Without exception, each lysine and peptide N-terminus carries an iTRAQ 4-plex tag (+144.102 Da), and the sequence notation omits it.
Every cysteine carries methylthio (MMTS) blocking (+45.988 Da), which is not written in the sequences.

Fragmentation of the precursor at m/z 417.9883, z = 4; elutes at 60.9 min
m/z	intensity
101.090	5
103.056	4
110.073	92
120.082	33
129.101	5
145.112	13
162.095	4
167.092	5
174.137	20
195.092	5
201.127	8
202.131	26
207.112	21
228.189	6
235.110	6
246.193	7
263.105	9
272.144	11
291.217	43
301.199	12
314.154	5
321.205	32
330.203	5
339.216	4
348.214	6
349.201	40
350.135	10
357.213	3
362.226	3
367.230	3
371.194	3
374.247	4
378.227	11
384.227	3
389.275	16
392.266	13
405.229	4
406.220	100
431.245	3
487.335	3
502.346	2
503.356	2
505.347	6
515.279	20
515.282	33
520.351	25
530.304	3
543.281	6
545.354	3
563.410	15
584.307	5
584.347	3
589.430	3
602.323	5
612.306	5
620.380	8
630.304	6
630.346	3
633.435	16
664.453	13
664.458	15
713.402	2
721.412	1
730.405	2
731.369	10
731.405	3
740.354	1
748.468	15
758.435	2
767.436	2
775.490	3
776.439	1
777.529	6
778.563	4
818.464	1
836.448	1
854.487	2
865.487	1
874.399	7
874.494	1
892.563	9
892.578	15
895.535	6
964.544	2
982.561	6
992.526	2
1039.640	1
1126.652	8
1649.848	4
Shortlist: {"GFGHSFDITKK": 0.99}
Modifications: only the fixed ones
Monoisotopic mass: 1667.9361 Da
Mass error: -7.2 ppm
Share of listed intensity explained: 61%
Bond coverage: 10 of 10
Interpreted peaks: imm H 110.073; imm F 120.082; a(1) 174.137; b(1) 202.131; internal-FD 263.105; b(4)^2 272.144; y(1) 291.217; a(2) 321.205; b(2) 349.201; internal-SFD 350.135; a(3) 378.227; y(4)^2 389.275; b(3) 406.220; internal-ITK 487.335; a(4) 515.282; b(4) 543.281; y(2) 563.410; b(5)-18 612.306; b(5) 630.304; y(3) 664.458; y(4) 777.529; b(7)-18 874.399; y(5) 892.578; y(6) 1039.640; y(7) 1126.652

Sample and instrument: Source organism: Acidithiobacillus ferrooxidans ATCC 53993. Proteins were cut into peptides with trypsin. Spectrometer: TripleTOF 5600.